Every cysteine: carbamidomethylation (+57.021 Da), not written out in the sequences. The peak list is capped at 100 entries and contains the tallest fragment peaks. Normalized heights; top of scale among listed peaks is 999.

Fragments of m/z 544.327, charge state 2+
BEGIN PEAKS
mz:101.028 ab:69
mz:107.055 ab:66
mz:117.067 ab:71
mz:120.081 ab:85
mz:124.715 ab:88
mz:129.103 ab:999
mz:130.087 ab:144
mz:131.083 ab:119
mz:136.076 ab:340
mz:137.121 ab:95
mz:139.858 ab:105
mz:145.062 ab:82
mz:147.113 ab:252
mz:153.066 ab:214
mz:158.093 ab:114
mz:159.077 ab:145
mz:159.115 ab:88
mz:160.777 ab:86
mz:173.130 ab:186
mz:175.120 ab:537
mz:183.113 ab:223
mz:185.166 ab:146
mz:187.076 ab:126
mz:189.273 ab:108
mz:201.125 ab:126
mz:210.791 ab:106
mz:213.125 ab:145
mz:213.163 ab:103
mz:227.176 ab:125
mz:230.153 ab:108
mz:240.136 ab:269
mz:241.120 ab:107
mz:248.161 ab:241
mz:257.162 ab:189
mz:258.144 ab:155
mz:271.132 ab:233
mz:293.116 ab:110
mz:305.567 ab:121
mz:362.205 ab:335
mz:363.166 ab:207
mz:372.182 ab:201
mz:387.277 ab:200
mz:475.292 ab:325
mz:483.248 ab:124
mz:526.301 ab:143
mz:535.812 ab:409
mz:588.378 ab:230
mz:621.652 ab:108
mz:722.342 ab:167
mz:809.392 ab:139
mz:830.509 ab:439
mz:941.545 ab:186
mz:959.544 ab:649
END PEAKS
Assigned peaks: 147.113 y1, 248.161 y2, 362.205 y3, 475.292 y4, 588.378 y5, 830.509 y7, 959.544 y8, 258.144 b2, 941.545 b8, 129.103 y1-H2O, 130.087 y1-NH3, 240.136 b2-H2O, 241.120 b2-NH3, 483.248 b4-NH3, 230.153 a2, 535.812 parent-NH3 2+
Match: KEEILLNTK (prob. 0.99)
Theoretical neutral mass: 1086.6285 Da
Intensity explained: 47%
Measured neutral mass: 1086.639 Da

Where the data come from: The protein sample was treated with trypsin for digestion. The instrument in this experiment was Orbitrap Fusion Lumos; ions were fragmented by HCD.